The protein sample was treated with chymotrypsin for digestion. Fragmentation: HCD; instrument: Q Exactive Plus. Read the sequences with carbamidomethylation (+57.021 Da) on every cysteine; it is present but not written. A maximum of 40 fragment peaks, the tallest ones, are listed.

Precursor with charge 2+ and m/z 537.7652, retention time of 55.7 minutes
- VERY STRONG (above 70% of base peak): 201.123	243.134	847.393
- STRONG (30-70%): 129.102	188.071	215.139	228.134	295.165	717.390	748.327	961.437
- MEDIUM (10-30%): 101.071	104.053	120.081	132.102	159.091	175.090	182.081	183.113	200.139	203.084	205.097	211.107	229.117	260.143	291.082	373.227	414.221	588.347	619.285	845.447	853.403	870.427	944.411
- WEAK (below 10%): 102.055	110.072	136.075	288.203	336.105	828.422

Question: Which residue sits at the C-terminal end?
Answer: That is tryptophan (W).

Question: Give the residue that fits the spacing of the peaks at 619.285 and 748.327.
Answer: Observed 129.042, residue mass 129.043, matched to glutamate (E).

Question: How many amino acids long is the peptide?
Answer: A total of 8 residues.

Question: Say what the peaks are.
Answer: {"y1 +W": 205.097, "y4 +REE": 619.285, "y5 +E": 748.327, "y6 +V": 847.393, "y7 +N": 961.437, "b2 +IN": 228.134, "b7": 870.427, "y7-NH3": 944.411, "b2-NH3": 211.107, "b7-NH3": 853.403, "a2": 200.139, "imm E": 102.055, "imm W": 159.091}

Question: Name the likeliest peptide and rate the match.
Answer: INVEREEW (prob. 0.99)